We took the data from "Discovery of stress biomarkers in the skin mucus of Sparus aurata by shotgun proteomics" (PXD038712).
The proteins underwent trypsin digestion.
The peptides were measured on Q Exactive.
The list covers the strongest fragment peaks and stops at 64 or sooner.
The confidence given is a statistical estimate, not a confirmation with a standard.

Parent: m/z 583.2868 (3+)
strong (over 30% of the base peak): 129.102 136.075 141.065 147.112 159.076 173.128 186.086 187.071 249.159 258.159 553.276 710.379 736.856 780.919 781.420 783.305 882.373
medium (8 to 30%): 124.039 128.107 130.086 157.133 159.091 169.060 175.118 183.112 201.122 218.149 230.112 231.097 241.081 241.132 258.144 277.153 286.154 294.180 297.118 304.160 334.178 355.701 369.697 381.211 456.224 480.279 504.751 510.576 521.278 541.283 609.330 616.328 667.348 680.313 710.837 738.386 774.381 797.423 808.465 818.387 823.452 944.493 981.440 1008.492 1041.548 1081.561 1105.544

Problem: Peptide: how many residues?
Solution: Number of residues: 15.

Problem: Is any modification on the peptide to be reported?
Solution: Yes, the peptide bears oxidation on M13.

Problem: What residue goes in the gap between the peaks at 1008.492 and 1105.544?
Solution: The residue matching the gap of 97.052 is proline (P), residue mass 97.053.

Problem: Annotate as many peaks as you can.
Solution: 147.112 is y1, 294.180 is y2, 774.381 is y6, 456.224 is y7²⁺, 1008.492 is y8, 504.751 is y8²⁺, 1105.544 is y9, 553.276 is y9²⁺, 201.122 is b2, 129.102 is y1-H2O, 130.086 is y1-NH3, 277.153 is y2-NH3, 710.379 is y6-CH4SO, 944.493 is y8-CH4SO, 1041.548 is y9-CH4SO, 521.278 is y9-CH4SO²⁺, 183.112 is b2-H2O, 173.128 is a2

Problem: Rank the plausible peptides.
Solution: VTQGQEPPHFVSM[+15.9949]FK
Posterior probability: 98%

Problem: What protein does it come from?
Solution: Scinderin like a (scinla, A0A671V506), residues 469 to 483.

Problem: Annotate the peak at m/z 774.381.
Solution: At m/z 774.381 the ion is y6, which denotes the last 6 residues (FVSMFK), charge 1+.

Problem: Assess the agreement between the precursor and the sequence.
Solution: By calculation the m/z is 583.2873, which means an error of -0.8 ppm.

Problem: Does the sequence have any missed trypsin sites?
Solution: None present.